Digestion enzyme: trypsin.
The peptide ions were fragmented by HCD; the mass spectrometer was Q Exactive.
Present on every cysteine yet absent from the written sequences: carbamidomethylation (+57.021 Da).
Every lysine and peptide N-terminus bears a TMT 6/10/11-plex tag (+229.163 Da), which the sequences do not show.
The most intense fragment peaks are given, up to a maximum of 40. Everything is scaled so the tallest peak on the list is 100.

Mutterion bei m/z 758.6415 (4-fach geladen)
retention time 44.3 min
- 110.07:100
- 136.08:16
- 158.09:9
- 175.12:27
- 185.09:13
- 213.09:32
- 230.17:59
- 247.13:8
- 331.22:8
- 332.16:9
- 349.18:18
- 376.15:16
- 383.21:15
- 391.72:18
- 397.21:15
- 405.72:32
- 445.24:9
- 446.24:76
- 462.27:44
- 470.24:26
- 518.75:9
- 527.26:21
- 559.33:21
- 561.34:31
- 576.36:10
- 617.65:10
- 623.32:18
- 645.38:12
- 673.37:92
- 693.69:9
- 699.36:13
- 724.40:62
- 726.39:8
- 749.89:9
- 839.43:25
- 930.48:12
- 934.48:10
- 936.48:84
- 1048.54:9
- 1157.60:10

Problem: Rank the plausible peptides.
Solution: TDLNHENLKGGDDLDPN[+0.9840]YVLSSR
Certainty: 99%

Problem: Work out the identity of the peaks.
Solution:
  110.07 H immonium
  673.37 b4
  936.48 y8
  446.24 b2
  724.40 y6
  230.17 tag ion
  462.27 y4
  405.72 b5++
  213.09 internal-DP
  561.34 y5
  175.12 y1
  470.24 b6++
  839.43 y7
  527.26 b7++
  559.33 b3
  623.32 b13+++
  349.18 y3
  136.08 Y immonium
  376.15 internal-PN[+0.9840]Y
  397.21 b5-NH3++
  185.09 internal-DP-CO
  699.36 b15+++
  645.38 a4
  934.48 b13++
  518.75 b7-NH3++
  445.24 y4-NH3
  1048.54 b15++
  158.09 y1-NH3
  332.16 y3-NH3
  331.22 b1

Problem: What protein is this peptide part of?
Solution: Creatine kinase M-type (Ckm, P07310), residues 108 to 130.

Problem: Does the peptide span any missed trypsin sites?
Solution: Cleavage was missed after K9, for a total of 1.

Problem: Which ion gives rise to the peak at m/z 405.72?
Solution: At m/z 405.72: b5++, corresponding to the first 5 residues (TDLNH), charge 2+.

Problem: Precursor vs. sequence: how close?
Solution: The error is +2.3 ppm, given a calculated m/z of 758.6398.